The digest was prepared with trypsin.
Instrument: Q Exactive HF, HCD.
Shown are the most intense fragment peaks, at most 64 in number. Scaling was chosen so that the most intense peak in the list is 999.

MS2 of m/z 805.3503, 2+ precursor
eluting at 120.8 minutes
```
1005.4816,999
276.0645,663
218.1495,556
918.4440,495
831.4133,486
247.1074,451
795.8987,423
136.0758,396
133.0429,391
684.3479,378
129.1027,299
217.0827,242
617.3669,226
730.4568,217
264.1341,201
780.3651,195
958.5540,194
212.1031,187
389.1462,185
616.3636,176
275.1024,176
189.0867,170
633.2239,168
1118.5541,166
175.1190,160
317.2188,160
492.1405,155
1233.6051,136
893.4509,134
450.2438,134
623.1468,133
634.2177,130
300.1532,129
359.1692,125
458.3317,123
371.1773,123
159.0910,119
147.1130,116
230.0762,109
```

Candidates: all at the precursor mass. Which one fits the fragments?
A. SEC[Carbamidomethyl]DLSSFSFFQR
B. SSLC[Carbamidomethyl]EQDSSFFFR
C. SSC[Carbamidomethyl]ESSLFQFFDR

Best fit: A

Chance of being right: 99%
Annotation:
y1	175.12
y3	450.24
y5	684.35
y6	831.41
y7	918.44
y8	1005.48
y9	1118.55
y10	1233.61
b2	217.08
b4	492.14
a2	189.09
C[Carbamidomethyl]DL internal	389.15
imm(C(cam))	133.04